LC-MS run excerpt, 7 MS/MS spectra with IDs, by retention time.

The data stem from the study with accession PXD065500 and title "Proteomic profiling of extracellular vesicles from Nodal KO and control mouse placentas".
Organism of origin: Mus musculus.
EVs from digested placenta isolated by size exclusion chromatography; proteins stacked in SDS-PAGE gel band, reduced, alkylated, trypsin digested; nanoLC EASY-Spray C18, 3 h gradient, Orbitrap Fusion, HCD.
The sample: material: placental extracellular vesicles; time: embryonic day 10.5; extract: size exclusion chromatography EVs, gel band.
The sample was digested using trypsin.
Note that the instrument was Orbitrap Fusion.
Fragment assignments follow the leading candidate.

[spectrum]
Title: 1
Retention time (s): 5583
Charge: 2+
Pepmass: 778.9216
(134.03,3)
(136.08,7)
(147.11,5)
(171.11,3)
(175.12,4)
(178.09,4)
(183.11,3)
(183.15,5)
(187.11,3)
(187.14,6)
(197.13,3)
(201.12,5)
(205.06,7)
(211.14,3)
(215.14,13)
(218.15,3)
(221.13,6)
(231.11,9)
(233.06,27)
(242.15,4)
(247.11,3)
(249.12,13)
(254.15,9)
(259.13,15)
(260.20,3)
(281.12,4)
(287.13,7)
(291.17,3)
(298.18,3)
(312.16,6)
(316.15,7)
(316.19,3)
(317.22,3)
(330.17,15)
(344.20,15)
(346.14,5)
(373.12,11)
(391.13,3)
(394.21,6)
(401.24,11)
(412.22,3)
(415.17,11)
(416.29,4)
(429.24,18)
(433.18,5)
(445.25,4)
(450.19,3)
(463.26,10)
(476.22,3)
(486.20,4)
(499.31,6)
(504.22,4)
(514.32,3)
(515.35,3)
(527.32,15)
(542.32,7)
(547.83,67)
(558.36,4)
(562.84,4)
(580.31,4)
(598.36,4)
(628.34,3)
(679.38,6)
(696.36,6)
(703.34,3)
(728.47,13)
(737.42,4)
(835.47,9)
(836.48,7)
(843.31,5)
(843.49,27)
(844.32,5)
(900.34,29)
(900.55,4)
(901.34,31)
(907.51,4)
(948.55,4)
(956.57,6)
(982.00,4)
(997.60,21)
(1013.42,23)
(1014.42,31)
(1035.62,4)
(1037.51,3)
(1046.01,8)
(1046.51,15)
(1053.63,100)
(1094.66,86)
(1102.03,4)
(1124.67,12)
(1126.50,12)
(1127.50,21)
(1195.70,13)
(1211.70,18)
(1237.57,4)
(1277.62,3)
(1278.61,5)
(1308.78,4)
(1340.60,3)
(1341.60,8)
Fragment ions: 147.11 is y1; 218.15 is y2; 317.22 is y3; 558.36 is y5; 728.47 is y7; 843.49 is y8; 956.57 is y9; 1053.63 is y10; 527.32 is y10²⁺; 1124.67 is y11; 562.84 is y11²⁺; 1211.70 is y12; 233.06 is b2; 346.14 is b3; 433.18 is b4; 504.22 is b5; 201.12 is y2-NH3; 415.17 is b4-H2O; 486.20 is b5-H2O; 205.06 is a2; 476.22 is a5
Peptide: AC[+58.0055]ISAPIN[+0.9840]GLLQVAK - 0.90
Protein's organism: Mus musculus

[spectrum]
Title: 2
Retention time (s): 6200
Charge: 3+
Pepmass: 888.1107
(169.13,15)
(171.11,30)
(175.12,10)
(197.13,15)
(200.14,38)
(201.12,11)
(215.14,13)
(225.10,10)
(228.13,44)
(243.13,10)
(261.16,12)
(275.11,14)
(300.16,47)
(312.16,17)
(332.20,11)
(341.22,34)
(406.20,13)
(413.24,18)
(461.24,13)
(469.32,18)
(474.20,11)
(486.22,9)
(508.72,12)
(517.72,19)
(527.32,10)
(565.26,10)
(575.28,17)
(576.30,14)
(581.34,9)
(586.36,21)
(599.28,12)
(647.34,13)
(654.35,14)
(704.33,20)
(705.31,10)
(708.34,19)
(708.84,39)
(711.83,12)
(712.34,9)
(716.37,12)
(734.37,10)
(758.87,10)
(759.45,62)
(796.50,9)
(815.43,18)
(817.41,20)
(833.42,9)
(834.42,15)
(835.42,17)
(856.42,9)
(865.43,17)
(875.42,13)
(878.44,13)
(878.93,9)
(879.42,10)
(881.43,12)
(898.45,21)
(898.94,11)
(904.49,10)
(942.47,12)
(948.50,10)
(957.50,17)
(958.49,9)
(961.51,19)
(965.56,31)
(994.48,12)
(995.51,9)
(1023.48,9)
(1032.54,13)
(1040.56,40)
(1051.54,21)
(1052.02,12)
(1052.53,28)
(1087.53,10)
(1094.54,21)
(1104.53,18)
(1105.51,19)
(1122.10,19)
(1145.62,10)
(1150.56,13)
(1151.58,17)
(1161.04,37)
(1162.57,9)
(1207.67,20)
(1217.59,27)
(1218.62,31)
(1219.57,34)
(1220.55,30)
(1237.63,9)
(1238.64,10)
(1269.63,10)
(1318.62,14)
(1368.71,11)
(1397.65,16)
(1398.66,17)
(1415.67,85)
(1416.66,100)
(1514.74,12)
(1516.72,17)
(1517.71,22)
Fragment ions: 261.16 is y2; 332.20 is y3; 461.24 is y4; 575.28 is y5; 704.33 is y6; 817.41 is y7; 1104.53 is y10; 1318.62 is y12; 1415.67 is y13; 708.34 is y13²⁺; 1516.72 is y14; 758.87 is y14²⁺; 879.42 is y16²⁺; 171.11 is b2; 300.16 is b3; 413.24 is b4; 576.30 is b5; 647.34 is b6; 734.37 is b7; 904.49 is b9; 1032.54 is b10; 1145.62 is b11; 1397.65 is y13-H2O; 1398.66 is y13-NH3; 716.37 is b7-H2O; 312.16 is int. PVD; 406.20 is int. EIY; 486.22 is int. LENE; 708.84 is y13²⁺+i; 1105.51 is y10+i; 1416.66 is y13+i; 1517.71 is y14+i
Peptide: AVEIYASVAQLTPVDSEALENEANK selected as M+1 - 0.85; something else - 0.15
Monoisotopic mass: 2660.3181 Da; Protein's organism: Mus musculus

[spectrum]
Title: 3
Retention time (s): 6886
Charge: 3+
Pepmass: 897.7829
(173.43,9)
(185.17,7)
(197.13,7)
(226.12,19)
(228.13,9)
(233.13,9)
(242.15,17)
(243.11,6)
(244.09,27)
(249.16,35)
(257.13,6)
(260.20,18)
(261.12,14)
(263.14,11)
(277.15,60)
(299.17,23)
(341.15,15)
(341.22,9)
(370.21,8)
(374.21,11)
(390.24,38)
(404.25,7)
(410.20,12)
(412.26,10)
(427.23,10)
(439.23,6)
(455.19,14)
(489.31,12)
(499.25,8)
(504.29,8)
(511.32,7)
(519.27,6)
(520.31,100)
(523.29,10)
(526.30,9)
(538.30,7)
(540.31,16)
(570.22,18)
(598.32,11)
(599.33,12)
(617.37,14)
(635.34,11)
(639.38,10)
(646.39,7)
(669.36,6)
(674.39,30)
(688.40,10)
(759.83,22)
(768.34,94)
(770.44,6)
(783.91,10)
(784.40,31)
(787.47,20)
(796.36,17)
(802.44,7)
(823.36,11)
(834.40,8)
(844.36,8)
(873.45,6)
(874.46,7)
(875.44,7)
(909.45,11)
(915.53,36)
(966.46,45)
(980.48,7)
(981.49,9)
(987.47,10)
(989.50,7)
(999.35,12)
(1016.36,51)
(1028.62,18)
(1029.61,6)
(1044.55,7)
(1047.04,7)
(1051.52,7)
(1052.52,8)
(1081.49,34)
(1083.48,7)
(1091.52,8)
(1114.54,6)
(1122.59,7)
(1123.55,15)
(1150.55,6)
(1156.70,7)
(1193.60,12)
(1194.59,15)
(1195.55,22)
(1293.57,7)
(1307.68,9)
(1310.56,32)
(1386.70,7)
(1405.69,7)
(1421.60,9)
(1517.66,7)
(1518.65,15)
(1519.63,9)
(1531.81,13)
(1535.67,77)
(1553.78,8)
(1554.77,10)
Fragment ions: 260.20 is y2; 520.31 is y4; 635.34 is y5; 796.36 is y6; 909.45 is y7; 966.46 is y8; 1081.49 is y9; 1310.56 is y11; 1535.67 is y13; 768.34 is y13²⁺; 277.15 is b2; 390.24 is b3; 489.31 is b4; 617.37 is b5; 674.39 is b6; 787.47 is b7; 915.53 is b8; 1028.62 is b9; 1421.60 is y12-NH3; 1517.66 is y13-H2O; 1518.65 is y13-NH3; 759.83 is y13-NH3²⁺; 823.36 is y14-H2O²⁺; 770.44 is b7-NH3; 249.16 is a2; 646.39 is a6; 226.12 is int. QP; 228.13 is int. VQ; 233.13 is int. PY-CO; 242.15 is int. LQ; 244.09 is int. QD; 261.12 is int. PY; 299.17 is int. QGL; 341.15 is int. PQD; 341.22 is int. IVQ; 370.21 is int. QLQ; 374.21 is int. PYI; 412.26 is int. GLQL; 427.23 is int. QGLQ; 455.19 is int. PQDN; 504.29 is int. YIVQ; 570.22 is int. PQDNN[+0.9840]; 1029.61 is b9+i; 1519.63 is y13-NH3+i
Peptide: IYIVQGLQLQPQDNN[+0.9840]GLC[+58.0055]DPYIK - 0.90
Protein's organism: Mus musculus

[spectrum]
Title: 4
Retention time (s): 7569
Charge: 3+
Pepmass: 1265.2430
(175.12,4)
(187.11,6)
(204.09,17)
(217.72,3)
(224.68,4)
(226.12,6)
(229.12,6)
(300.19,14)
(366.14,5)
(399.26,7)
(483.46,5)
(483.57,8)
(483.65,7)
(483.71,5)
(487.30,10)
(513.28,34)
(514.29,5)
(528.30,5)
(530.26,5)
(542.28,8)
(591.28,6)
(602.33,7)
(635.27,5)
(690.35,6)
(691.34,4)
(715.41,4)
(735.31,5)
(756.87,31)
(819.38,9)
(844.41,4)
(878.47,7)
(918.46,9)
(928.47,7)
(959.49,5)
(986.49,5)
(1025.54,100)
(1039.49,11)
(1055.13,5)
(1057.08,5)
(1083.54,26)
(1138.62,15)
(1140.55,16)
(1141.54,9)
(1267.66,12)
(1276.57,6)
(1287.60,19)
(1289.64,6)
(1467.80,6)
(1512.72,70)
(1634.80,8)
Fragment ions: 175.12 is y1; 487.30 is y5; 602.33 is y6; 715.41 is y7; 878.47 is y8; 1039.49 is y9; 1140.55 is y10; 1287.60 is y11; 1512.72 is y14; 756.87 is y14²⁺; 591.28 is b5; 690.35 is b6; 819.38 is b7; 918.46 is b8; 1276.57 is b12; 226.12 is int. PGA; 1141.54 is y10+i
Peptide: IYEGQVEVN[+0.9840]GGEYNVESIDGQPGAFTC[+58.0055]YLDAGLAR - 0.85; something else - 0.15
Protein's organism: Mus musculus

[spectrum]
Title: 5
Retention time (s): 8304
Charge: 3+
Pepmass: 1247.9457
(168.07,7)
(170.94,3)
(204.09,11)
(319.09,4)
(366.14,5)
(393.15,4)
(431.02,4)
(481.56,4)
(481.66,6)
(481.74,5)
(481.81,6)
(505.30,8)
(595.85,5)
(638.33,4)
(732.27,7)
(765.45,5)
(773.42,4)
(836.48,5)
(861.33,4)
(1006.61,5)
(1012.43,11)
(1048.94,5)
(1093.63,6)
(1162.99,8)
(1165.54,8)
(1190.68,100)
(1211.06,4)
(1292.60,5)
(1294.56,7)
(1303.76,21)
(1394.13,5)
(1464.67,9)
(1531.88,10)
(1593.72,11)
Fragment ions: 505.30 is y5; 765.45 is y7; 836.48 is y8; 1006.61 is y10; 1093.63 is y11; 1190.68 is y12; 595.85 is y12²⁺; 1303.76 is y13; 1531.88 is y15; 1165.54 is b10; 1294.56 is b11; 1464.67 is b13; 1593.72 is b14; 1048.94 is b19²⁺; 1162.99 is b21²⁺; 1211.06 is b22-NH3²⁺
Peptide: ATEPQNC[+58.0055]HLIEGLEN[+0.9840]GSEDIDILPSGLAFISTGLK selected as M+1 - 0.90
Protein's organism: Mus musculus

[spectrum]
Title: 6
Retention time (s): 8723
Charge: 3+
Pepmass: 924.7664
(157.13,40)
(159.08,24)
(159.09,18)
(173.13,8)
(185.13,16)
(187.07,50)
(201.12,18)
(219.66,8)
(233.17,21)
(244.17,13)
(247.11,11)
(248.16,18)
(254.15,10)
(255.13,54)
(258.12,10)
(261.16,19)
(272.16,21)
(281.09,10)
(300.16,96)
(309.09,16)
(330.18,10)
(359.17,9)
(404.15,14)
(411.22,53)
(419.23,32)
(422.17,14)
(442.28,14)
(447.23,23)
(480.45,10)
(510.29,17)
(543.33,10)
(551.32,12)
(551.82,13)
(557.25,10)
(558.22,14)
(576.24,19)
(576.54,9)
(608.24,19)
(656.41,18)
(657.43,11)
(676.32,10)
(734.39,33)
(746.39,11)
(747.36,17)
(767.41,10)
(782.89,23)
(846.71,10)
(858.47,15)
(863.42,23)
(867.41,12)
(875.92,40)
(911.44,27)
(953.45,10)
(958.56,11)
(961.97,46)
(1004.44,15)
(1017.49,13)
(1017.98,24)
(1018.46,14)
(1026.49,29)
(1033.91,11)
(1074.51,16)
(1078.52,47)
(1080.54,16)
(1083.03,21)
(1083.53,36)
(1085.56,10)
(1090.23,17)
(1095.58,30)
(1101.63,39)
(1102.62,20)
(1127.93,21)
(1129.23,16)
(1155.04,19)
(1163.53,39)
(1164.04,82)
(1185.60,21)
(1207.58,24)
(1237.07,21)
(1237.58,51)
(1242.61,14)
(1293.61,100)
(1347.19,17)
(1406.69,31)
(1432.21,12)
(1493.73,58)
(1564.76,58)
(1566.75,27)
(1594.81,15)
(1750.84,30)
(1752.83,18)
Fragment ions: 248.16 is y2; 411.22 is y3; 510.29 is y4; 734.39 is y6; 863.42 is y7; 1078.52 is y9; 1293.61 is y11; 1406.69 is y12; 1493.73 is y13; 747.36 is y13²⁺; 1564.76 is y14; 782.89 is y14²⁺; 1750.84 is y15; 875.92 is y15²⁺; 911.44 is y16²⁺; 961.97 is y17²⁺; 1026.49 is y18²⁺; 1083.03 is y19²⁺; 1163.53 is y20²⁺; 1237.07 is y21²⁺; 187.07 is b2; 300.16 is b3; 447.23 is b4; 608.24 is b5; 867.41 is y15-NH3²⁺; 953.45 is y17-NH3²⁺; 1017.49 is y18-H2O²⁺; 1017.98 is y18-NH3²⁺; 1074.51 is y19-NH3²⁺; 1155.04 is y20-NH3²⁺; 1004.44 is b9-H2O; 159.08 is a2; 272.16 is a3; 419.23 is a4; 157.13 is int. AL-CO; 173.13 is int. SI-CO; 185.13 is int. AL; 201.12 is int. SI; 233.17 is int. LF-CO; 258.12 is int. AW; 261.16 is int. LF; 281.09 is int. FC[+58.0055]-CO; 309.09 is int. FC[+58.0055]; 359.17 is int. TAW; 404.15 is int. C[+58.0055]LE; 422.17 is int. LFC[+58.0055]; 159.09 is imm W; 1083.53 is y19²⁺+i; 1164.04 is y20²⁺+i; 1237.58 is y21²⁺+i
Peptide: N[+0.9840]ALFC[+58.0055]LETAWASISQSQESHVYTK - 0.90
Protein's organism: Mus musculus

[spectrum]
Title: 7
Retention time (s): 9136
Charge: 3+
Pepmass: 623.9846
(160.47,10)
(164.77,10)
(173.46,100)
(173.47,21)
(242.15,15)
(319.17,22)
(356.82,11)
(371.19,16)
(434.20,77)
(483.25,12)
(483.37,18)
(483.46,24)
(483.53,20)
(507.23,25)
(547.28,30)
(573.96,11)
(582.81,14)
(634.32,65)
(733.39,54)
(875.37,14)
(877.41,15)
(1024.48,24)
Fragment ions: 319.17 is y3; 434.20 is y4; 547.28 is y5; 634.32 is y6; 733.39 is y7; 242.15 is b3; 371.19 is b4; 877.41 is b8; 1024.48 is b9; 507.23 is int. PFFD
Peptide: AGLEPFFDFIVSIN[Deamidated]GSR - 0.90
Monoisotopic mass: 1868.9309 Da; Protein's organism: Mus musculus